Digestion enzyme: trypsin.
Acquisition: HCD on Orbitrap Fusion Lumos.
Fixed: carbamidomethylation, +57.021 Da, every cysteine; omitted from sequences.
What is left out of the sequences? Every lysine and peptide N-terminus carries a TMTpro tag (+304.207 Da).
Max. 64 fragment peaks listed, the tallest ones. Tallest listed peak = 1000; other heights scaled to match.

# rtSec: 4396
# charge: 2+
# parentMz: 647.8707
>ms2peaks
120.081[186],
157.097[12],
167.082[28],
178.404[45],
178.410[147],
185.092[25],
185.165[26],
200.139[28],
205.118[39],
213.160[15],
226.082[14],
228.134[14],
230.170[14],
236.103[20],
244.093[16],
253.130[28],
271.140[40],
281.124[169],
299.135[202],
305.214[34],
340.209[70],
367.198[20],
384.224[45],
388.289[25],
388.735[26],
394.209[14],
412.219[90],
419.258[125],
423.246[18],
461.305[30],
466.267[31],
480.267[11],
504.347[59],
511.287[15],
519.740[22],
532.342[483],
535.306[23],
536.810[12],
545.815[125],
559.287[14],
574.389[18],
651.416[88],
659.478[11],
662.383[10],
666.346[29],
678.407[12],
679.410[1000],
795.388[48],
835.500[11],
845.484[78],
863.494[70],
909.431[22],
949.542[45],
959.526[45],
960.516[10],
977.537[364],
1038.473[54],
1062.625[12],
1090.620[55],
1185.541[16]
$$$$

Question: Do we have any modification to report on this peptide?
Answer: Negative.

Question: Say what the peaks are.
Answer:
205.118: y2
419.258: b1
532.342: b2
679.410: b3
863.494: b5
977.537: b6
1090.620: b7
662.383: b3-NH3
845.484: b5-H2O
959.526: b6-H2O
960.516: b6-NH3
504.347: a2
651.416: a3
835.500: a5
949.542: a6
1062.625: a7
157.097: internal-PS-CO
167.082: internal-PS-H2O
185.092: internal-PS
185.165: internal-LV-CO
200.139: internal-NL-CO
213.160: internal-LV
228.134: internal-NL
281.124: internal-PSN-H2O
299.135: internal-PSN
412.219: internal-PSNL
511.287: internal-PSNLV
120.081: F immonium
305.214: tag ion

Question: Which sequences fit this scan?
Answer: NIFPSNLVS
P(correct): 99%
Lower-ranked matches: nothing close